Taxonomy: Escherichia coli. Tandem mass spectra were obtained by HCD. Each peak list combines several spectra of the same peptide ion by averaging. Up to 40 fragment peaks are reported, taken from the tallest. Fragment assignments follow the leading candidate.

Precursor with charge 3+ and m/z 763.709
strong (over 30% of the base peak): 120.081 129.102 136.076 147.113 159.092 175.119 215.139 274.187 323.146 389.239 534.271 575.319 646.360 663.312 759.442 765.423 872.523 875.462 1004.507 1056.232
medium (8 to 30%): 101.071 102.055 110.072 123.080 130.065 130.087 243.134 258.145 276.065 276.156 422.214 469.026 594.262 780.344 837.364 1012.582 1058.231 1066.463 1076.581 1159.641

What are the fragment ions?
101.071 [Q immonium] | 102.055 [E immonium] | 110.072 [H immonium] | 120.081 [F immonium] | 129.102 [y1-H2O] | 130.087 [y1-NH3] | 147.113 [y1] | 159.092 [W immonium] | 215.139 [internal-LE-CO] | 243.134 [internal-LE] | 258.145 [y2-H2O] | 276.156 [y2] | 323.146 [b3] | 389.239 [y3] | 422.214 [b4] | 575.319 [y4] | 594.262 [b6] | 646.360 [y5] | 759.442 [y6] | 780.344 [b7] | 837.364 [b8] | 872.523 [y7] | 1012.582 [y9-CH4SO] | 1066.463 [b10] | 1076.581 [y9] | 1159.641 [y10-CH4SO]

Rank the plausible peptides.
ANHVGDWGTQFGM(ox)LIAWLEK
ID confidence: confident
Runners-up: none in contention